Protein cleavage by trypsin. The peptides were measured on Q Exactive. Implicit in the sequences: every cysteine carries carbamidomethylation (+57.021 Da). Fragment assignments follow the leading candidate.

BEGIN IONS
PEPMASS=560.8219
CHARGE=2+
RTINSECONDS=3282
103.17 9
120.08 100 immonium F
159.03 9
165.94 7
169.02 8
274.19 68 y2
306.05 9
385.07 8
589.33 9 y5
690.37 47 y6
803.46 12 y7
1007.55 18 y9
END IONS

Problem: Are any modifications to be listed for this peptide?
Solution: No, there is none to report.

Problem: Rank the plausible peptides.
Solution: IGFLTVTDVR, probability 0.99

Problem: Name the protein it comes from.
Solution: Ribosome-binding factor A (rbfA, A0A9Q5P4Q5), residues 29 to 38.

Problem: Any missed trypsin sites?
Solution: None present.